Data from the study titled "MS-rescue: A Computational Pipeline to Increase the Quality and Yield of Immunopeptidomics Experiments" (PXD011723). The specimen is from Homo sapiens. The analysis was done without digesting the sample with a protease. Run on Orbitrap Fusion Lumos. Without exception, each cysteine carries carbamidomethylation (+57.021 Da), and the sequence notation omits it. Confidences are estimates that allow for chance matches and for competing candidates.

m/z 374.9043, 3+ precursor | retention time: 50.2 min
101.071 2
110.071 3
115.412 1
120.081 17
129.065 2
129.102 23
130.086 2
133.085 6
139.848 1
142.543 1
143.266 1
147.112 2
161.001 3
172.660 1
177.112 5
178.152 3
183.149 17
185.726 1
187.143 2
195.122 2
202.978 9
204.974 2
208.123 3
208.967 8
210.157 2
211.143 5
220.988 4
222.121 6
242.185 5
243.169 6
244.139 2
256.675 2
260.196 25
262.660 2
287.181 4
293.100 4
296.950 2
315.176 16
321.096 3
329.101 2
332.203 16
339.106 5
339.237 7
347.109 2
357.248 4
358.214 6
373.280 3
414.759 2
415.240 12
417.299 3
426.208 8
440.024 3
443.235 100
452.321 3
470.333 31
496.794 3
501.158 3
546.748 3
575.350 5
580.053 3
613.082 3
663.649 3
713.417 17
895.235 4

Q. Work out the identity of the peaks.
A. y2+ +KI 260.196 | y3+ +L 373.280 | y3++ 187.143 | y4+ +P 470.333 | b2+ +RS 244.139 | b3+ +A 315.176 | b4+ +Q 443.235 | b4++ 222.121 | y2-H2O+ 242.185 | y2-NH3+ 243.169 | y4-H2O+ 452.321 | b4-NH3+ 426.208 | a3+ 287.181 | a4+ 415.240 | int PL-CO 183.149 | int PL 211.143 | int PLK 339.237 | immonium Q 101.071

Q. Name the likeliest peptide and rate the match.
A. RSAQPLPLKI (99%)

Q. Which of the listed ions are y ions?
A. y2, y3 and y4.

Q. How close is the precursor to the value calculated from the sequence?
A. Since the calculated m/z is 374.9046, the error works out to -0.9 ppm.